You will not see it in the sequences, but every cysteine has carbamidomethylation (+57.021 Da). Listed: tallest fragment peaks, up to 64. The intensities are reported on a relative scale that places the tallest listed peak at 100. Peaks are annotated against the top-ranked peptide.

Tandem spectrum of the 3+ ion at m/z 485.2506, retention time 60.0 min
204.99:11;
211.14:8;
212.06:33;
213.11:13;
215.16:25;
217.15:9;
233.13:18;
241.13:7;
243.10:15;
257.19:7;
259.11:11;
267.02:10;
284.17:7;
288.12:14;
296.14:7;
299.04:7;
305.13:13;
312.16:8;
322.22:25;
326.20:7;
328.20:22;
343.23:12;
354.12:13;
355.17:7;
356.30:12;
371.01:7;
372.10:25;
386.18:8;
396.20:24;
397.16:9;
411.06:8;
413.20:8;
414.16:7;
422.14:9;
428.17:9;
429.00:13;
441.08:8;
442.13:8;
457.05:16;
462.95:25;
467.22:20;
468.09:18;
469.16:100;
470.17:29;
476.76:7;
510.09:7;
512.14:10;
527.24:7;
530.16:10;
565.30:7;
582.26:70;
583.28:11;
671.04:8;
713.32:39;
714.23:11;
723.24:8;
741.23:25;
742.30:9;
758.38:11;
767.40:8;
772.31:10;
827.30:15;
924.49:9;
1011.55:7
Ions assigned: 322.22 y2 | 469.16 y3 | 582.26 y4 | 713.32 y5 | 827.30 y6 | 924.49 y7 | 462.95 y7²⁺ | 1011.55 y8 | 233.13 b2 | 530.16 b5 | 741.23 b7 | 565.30 y4-NH3 | 328.20 b3-H2O | 512.14 b5-H2O | 723.24 b7-H2O | 204.99 a2 | 305.13 y2-NH3 or b6-H2O²⁺ | 470.17 y3 M+1 | 583.28 y4 M+1 | 714.23 y5 M+1 | 742.30 b7 M+1
Match: MTIPSPNMLFFR (confidence 99%)
Modifications: none
Elemental formula: C67H104N16O16S2
Precursor mass error: +2.9 ppm
Share of listed intensity explained: 49%
Bonds covered: 8 of 11
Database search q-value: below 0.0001
Protein match: Uncharacterized protein YxjG (yxjG, P42318)
Species: Bacillus subtilis
Measured neutral mass: 1452.730 Da
Order taken from the database: M1-T2, I3-P4, F11-R12

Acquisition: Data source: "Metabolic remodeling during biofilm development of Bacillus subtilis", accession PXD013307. The sample analysed here came from Bacillus subtilis subsp. subtilis NCIB 3610 = ATCC 6051 = DSM 10. Experimental condition: strain: NCIB 3610; material: pellicle biofilm cells; time: 28 h. Digestion protease: trypsin. Tandem mass spectra were obtained by HCD. MS2 resolution: low (0.5 m/z tolerance).